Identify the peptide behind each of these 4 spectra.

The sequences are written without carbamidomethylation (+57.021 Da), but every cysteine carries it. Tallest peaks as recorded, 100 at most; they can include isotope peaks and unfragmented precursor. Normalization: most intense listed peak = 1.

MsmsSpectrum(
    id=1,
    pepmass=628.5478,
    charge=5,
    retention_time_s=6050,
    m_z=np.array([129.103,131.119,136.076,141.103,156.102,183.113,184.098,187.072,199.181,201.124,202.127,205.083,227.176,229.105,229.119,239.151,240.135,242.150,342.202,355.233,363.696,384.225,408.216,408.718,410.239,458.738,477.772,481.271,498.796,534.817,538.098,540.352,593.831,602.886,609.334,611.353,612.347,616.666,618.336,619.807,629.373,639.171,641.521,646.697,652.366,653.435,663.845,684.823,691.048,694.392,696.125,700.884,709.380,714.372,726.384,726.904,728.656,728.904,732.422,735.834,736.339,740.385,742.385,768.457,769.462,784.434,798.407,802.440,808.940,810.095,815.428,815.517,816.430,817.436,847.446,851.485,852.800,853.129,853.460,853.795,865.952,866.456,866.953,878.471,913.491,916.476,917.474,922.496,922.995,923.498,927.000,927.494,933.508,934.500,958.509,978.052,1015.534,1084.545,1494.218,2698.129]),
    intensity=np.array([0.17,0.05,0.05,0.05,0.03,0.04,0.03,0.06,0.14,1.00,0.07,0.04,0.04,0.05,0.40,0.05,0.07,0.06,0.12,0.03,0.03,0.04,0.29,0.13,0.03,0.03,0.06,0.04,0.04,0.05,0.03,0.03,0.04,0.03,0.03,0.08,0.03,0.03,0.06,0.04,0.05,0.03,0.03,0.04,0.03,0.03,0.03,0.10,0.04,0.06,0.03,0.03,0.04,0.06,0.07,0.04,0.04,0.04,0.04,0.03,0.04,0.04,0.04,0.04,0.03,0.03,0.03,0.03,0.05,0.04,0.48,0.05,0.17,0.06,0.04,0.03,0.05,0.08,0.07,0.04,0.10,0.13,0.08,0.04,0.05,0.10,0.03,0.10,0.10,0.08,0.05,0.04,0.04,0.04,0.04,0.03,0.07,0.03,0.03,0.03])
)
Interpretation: DLILQKGITQNALDYMKKHIPSAKNLDA
Reliability: 90%
Bonds covered: 10 of 27
Interpreted peaks:
- 201.12: a2
- 815.43: y8
- 229.12: b2
- 408.22: y8^2
- 816.43: y8 13C
- 199.18: int(LI-CO)
- 866.46: y15^2 13C
- 408.72: y8^2 13C
- 342.20: b3
- 923.00: y16^2 13C
- 865.95: y15^2
- 922.50: y16^2
- 611.35: int(PSAKNL)
- 853.13: y23^3 13C
- 866.95: y15^2 13C2
- 923.50: y16^2 13C2
- 853.46: y23^3 13C2
- 202.13: a2 13C
- 242.15: int(LQ)
- 817.44: y8 13C2
- 187.07: y2-H2O
- 136.08: immonium Y
- 852.80: y23^3
- 913.49: y16-H2O^2
- 227.18: int(LI)
- 853.80: y23^3 13C3
- 726.90: y13^2
- 768.46: b7
- 384.23: int(PSAK)
- 205.08: y2
- 810.10: y22^3
- 769.46: b7 13C
- 798.41: y8-NH3
- 355.23: int(ILQ)

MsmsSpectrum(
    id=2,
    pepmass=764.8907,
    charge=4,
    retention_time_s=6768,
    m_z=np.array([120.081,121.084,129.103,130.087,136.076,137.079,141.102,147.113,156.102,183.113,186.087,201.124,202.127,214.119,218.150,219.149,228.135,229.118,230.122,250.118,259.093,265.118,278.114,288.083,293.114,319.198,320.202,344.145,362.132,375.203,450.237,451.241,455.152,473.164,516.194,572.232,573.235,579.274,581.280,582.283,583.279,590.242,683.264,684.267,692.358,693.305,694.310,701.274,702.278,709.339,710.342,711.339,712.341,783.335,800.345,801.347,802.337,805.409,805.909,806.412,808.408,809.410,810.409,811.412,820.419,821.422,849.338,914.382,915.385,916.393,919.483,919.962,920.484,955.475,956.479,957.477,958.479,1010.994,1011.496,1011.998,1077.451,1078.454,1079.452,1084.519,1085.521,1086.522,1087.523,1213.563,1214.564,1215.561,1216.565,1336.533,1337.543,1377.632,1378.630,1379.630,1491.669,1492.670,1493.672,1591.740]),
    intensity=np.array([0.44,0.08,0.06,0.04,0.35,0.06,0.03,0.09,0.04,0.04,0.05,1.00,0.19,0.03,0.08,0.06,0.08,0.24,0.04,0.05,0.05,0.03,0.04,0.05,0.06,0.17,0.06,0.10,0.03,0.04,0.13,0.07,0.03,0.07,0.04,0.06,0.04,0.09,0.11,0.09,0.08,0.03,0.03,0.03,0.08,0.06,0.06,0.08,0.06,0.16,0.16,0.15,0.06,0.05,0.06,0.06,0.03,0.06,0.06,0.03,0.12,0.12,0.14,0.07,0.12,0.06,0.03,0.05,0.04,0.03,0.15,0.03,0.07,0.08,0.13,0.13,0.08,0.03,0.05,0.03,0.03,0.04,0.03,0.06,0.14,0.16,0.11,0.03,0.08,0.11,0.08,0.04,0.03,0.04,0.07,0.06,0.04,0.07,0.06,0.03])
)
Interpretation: DIDIFKHLCPELQIDNSVVQLETRSS
Reliability: 90%
Bonds covered: 8 of 25
Interpreted peaks:
- 201.12: a2
- 120.08: immonium F
- 229.12: b2
- 202.13: a2 13C
- 919.48: y8
- 450.24: y4
- 820.42: y7
- 344.15: b3
- 579.27: y5
- 692.36: y6
- 121.08: immonium F 13C
- 920.48: y8 13C
- 451.24: y4 13C
- 805.41: b13^2
- 805.91: b13^2 13C
- 821.42: y7 13C
- 1011.50: b17-NH3^2
- 230.12: b2 13C
- 1012.00: b17-NH3^2 13C
- 1010.99: b17-H2O^2
- 806.41: b13^2 13C2

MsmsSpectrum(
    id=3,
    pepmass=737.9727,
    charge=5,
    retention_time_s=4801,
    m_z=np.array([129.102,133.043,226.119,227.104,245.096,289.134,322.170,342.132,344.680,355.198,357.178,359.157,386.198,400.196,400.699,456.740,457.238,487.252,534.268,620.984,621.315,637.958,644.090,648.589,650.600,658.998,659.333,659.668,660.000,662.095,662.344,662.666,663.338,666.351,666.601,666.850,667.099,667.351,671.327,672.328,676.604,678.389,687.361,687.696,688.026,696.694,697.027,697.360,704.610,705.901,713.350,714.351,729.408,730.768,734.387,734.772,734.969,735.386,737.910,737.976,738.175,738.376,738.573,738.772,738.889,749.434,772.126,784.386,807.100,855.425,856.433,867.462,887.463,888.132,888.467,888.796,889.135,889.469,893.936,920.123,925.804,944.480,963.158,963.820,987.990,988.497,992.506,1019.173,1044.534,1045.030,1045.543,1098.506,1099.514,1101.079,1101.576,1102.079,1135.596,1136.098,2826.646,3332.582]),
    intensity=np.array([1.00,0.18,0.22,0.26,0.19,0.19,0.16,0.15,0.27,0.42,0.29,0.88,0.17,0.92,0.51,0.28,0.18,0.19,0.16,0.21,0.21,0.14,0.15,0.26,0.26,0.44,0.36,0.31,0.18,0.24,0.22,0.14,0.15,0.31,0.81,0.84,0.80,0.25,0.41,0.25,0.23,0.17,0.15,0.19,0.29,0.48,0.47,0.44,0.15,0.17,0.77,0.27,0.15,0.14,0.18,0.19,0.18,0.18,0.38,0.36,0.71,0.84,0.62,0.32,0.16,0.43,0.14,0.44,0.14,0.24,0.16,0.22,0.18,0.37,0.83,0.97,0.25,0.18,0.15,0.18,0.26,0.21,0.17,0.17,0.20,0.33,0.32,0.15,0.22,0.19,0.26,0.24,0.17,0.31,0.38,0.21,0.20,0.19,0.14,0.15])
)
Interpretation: DRVYHQLMGHRPQLENLLCKVNEAAPEKPQD
Reliability: 99%
Bonds covered: 15 of 30
Interpreted peaks:
- 400.20: b6^2
- 359.16: y3
- 738.38: p^5 13C2
- 713.35: y6
- 738.18: p^5 13C
- 738.57: p^5 13C3
- 400.70: b6^2 13C
- 696.69: b17^3
- 697.03: b17^3 13C
- 784.39: y7
- 659.00: b16^3
- 697.36: b17^3 13C2
- 355.20: int(PEK)
- 671.33: b5
- 1101.58: b18^2 13C
- 659.33: b16^3 13C
- 737.98: p^5
- 988.50: b16^2 13C
- 659.67: b16^3 13C2
- 1101.08: b18^2
- 357.18: y6^2
- 456.74: b7^2
- 714.35: y6 13C
- 672.33: b5 13C
- 855.43: y8
- 1098.51: y10
- 1044.53: b17^2
- 1102.08: b18^2 13C2
- 620.98: b15^3
- 621.32: b15^3 13C
- 944.48: b23^3
- 987.99: b16^2
- 487.25: y4
- 1045.03: b17^2 13C
- 133.04: immonium C(cam)
- 457.24: b7^2 13C
- 734.39: b18^3
- 660.00: b16^3 13C3
- 963.16: y25^3
- 1099.51: y10 13C
- 856.43: y8 13C
- 534.27: b4
- 663.34: y12^2
- 342.13: y3-NH3

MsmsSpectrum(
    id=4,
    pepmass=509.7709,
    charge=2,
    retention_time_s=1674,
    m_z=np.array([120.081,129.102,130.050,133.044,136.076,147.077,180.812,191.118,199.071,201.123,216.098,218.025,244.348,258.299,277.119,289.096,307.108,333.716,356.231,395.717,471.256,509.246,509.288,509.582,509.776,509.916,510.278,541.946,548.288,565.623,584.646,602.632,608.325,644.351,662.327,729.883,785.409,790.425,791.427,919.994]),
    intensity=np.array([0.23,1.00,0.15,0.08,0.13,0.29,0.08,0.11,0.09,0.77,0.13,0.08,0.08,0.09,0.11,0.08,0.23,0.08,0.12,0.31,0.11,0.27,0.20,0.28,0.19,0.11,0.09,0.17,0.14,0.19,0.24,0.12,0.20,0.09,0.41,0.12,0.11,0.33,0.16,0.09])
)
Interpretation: DIKNKICQ
Reliability: 99%
Bonds covered: 5 of 7
Interpreted peaks:
- 201.12: a2
- 662.33: y5
- 790.43: y6
- 395.72: y6^2
- 147.08: y1
- 307.11: y2
- 509.78: p^2
- 791.43: y6 13C
- 130.05: y1-NH3
- 548.29: y4
- 356.23: int(IKN)
- 471.26: b4
- 510.28: p^2 13C
- 133.04: immonium C(cam)
- 289.10: y2-H2O

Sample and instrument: The proteins were cleaved with Asp-N. Acquisition details: instrument Orbitrap Exploris 480, fragmentation HCD.